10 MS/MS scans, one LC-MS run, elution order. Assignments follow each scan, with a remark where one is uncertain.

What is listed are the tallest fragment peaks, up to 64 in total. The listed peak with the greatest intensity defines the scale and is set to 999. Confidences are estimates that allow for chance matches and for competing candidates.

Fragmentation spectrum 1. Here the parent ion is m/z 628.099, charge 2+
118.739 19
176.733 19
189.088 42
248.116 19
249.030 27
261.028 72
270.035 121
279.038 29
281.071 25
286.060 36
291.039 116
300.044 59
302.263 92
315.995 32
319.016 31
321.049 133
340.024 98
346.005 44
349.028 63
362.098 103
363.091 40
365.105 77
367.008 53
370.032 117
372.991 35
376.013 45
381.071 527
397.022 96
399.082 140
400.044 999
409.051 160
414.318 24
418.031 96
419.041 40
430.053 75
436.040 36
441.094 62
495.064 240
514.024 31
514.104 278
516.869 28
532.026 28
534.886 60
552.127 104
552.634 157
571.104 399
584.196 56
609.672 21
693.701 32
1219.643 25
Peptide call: no reliable match

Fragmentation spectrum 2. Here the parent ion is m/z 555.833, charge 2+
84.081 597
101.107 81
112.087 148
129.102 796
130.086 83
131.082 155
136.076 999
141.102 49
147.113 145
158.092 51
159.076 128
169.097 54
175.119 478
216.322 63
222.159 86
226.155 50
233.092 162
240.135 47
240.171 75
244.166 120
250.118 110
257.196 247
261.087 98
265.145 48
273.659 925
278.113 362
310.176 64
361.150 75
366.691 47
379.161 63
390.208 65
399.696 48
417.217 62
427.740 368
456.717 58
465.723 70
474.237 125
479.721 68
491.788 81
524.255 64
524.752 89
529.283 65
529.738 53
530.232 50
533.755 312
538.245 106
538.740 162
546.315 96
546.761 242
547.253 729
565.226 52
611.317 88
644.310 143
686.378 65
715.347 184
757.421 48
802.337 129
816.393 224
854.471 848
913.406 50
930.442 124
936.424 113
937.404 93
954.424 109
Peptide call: unidentified

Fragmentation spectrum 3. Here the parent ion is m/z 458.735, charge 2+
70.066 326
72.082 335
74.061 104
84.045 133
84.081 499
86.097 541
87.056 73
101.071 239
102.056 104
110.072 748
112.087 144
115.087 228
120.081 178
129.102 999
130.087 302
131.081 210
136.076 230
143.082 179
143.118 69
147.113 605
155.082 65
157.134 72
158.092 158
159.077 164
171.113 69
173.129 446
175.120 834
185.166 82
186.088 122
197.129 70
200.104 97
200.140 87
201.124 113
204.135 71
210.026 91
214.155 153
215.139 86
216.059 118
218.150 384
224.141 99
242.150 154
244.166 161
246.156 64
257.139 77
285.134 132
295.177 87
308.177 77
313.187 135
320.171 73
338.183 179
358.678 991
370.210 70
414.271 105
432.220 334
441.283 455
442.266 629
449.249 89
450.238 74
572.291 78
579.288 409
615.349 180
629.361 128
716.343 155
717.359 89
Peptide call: TVHFAADR (0.55)
Ions assigned: 72.082 imm. V; 74.061 a1; 110.072 imm. H; 112.087 imm. R-NH3; 120.081 imm. F; 158.092 y1-NH3; 173.129 a2; 175.120 y1; 201.124 b2; 320.171 b3-H2O; 338.183 b3; 358.678 y6++; 432.220 y4; 579.288 y5; 716.343 y6

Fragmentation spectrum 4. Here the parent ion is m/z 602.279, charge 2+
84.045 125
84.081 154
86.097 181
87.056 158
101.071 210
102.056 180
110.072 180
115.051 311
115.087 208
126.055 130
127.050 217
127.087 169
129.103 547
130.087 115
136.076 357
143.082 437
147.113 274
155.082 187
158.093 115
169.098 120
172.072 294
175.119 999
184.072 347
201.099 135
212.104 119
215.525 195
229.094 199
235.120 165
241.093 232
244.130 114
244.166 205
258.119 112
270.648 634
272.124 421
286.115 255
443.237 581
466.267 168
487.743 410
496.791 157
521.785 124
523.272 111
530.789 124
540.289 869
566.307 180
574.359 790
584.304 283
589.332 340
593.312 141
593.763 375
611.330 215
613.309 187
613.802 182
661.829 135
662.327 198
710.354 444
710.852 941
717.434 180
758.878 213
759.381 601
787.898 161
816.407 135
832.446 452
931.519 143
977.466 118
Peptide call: unassigned
Seems to contain ions of: GGGGGPPPHQQGYAPPGGGR, charge 3, m/z 600.96; its peaks: 115.051 b2; 172.072 b3; 175.119 y1; 229.094 b4; 286.115 b5; 443.237 y5; 540.289 y6; 611.330 y7

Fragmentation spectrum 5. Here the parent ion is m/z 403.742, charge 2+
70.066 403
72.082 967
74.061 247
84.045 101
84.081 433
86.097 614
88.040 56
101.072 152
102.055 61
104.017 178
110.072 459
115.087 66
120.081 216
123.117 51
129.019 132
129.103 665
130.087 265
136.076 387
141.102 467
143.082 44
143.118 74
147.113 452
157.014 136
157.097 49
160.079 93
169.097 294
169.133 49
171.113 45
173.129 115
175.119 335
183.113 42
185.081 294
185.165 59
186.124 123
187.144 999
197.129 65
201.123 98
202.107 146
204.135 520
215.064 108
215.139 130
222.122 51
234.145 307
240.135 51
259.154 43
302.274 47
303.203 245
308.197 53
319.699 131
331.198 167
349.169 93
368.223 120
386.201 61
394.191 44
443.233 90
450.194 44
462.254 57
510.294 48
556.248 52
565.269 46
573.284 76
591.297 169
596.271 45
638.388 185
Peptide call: APPPIPSK (0.75)
Ions assigned: 70.066 imm. P; 84.081 imm. K-NH3; 86.097 imm. L/I; 129.103 y1-H2O; 130.087 y1-NH3; 141.102 a2; 147.113 y1; 169.097 b2; 234.145 y2; 308.197 int PPI; 319.699 y6++; 331.198 y3; 368.223 y7++; 638.388 y6

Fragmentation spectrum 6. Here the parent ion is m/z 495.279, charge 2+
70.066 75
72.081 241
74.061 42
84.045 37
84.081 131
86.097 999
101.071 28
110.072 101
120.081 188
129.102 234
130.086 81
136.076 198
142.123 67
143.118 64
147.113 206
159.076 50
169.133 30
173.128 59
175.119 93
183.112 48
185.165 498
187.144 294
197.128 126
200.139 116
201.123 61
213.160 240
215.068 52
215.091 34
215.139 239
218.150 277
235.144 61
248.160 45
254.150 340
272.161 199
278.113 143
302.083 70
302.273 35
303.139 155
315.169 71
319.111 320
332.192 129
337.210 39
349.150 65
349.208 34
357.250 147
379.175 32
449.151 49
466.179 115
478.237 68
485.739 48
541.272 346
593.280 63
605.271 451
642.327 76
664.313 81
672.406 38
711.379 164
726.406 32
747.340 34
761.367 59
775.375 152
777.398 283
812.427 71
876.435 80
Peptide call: IVLADETTK (0.90)
Formula: C43H76N10O16
Bond coverage: 6 of 8
Protein's organism: Ectocarpus siliculosus
Ions assigned: 72.081 imm. V; 74.061 imm. T; 84.045 imm. E-H2O; 84.081 imm. K-NH3; 86.097 imm. L/I; 129.102 y1-H2O; 130.086 y1-NH3; 147.113 y1; 185.165 a2; 213.160 b2; 248.160 y2; 349.208 y3; 593.280 y5; 664.313 y6; 777.398 y7

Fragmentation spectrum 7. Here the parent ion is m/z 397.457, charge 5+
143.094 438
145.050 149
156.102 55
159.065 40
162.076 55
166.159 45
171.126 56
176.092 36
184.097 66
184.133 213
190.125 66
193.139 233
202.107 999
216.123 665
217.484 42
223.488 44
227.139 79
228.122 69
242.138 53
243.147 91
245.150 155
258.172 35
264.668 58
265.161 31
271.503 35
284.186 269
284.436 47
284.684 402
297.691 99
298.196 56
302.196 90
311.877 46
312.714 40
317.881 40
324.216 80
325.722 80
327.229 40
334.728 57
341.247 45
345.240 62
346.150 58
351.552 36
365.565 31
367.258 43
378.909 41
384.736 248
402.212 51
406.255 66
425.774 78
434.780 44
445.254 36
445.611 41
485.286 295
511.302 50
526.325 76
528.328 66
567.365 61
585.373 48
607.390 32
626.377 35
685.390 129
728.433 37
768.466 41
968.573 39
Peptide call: no confident match

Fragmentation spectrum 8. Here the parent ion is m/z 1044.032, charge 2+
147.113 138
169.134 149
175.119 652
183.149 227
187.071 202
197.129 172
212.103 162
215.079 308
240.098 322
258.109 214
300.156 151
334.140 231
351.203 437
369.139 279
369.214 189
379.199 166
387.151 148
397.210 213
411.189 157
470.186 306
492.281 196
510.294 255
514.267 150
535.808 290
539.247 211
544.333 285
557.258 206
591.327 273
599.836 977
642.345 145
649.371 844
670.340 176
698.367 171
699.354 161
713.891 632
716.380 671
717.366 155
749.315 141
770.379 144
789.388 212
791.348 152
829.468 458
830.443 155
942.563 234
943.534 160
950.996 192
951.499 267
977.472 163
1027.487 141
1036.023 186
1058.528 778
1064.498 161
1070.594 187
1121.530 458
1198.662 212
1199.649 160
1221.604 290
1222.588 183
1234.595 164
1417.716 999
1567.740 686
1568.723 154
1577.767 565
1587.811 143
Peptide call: EQELGLPVYPGNYLGYFK (0.95)
Formula: C100H143N21O28
Bond coverage: 9 of 17
Protein's organism: Ectocarpus siliculosus
Ions assigned: 147.113 y1; 240.098 b2-H2O; 258.109 b2; 300.156 int ELG; 369.139 b3-H2O; 387.151 b3; 514.267 y4; 539.247 b5-H2O; 557.258 b5; 642.345 a6; 670.340 b6; 1058.528 y9; 1221.604 y10; 1417.716 y12; 1587.811 y14

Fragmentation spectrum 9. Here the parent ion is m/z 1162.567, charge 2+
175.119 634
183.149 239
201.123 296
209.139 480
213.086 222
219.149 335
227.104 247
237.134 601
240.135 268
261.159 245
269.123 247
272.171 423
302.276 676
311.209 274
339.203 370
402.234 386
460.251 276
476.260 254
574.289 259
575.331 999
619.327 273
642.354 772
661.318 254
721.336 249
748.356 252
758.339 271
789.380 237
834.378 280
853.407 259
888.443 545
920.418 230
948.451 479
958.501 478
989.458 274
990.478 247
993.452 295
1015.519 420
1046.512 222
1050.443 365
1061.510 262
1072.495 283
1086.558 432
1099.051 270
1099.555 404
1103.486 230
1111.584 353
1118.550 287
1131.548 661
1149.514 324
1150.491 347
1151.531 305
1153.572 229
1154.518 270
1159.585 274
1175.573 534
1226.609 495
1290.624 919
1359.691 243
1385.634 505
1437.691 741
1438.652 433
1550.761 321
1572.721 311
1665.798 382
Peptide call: unidentified

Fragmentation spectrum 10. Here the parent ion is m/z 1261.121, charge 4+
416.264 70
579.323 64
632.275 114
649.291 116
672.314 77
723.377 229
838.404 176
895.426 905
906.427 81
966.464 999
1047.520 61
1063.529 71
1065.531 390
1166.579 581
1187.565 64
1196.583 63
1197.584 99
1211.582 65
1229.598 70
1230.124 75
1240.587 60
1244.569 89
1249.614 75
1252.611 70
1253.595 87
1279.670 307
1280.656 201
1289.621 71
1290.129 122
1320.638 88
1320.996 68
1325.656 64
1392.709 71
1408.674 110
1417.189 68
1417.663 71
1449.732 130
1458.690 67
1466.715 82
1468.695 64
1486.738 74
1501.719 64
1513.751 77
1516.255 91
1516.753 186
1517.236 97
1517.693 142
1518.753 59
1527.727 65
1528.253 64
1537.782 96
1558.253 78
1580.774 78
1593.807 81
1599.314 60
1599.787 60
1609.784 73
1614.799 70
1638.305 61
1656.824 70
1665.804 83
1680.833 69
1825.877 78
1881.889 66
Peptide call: none found

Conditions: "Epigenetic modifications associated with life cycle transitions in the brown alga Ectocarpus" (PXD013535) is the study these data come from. Sample species: Ectocarpus siliculosus. Sample conditions: strain: Ec32; material: histones from isolated nuclei; extract: acid-extracted histones, SDS-PAGE gel band, protease digest. Digestion: trypsin. Instrument: Q Exactive HF-X; fragmentation: HCD.